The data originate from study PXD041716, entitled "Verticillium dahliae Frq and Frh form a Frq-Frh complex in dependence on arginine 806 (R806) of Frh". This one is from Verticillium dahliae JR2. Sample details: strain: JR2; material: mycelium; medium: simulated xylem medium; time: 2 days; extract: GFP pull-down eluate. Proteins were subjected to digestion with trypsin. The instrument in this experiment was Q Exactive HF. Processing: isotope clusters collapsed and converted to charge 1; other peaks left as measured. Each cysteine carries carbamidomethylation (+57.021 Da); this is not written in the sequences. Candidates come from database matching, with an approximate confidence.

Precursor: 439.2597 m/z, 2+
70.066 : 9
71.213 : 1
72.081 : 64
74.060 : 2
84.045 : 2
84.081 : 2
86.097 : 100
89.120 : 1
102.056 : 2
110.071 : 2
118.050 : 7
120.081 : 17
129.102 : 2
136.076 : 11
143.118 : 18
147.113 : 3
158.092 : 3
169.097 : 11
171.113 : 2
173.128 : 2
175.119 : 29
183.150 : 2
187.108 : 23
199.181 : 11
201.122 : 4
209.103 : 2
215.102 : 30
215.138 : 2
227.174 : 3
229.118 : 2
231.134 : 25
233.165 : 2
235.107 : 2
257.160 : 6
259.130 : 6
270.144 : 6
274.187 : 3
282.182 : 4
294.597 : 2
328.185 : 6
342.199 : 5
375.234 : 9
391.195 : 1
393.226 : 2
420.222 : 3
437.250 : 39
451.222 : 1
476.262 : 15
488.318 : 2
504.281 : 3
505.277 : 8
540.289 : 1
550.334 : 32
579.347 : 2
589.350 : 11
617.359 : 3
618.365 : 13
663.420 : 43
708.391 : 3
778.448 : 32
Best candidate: VDIFKQK, 85%
Mods: none
Elemental formula: C41H68N10O11
Cleavages seen: 4 of 6
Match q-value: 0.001
Source protein: G protein alpha subunit 1 (GPA3, F8SVV5)
Location: 274-280
Neutral mass: 876.505 Da
Residues whose order the peaks leave open: F4-Q6
Peaks accounted for: Imm-V 72.08, Imm-Q-17 84.05, Imm-K-17 84.08, Imm-L/I 86.10, Imm-F 120.08, y1-18 129.10, y1 147.11, a2 187.11, int(DI-28) 201.12, b2 215.10, int(DI) 229.12, y2-18 257.16, b3 328.19, int(DIFK) 504.28, y4 550.33, y5 663.42, y6 778.45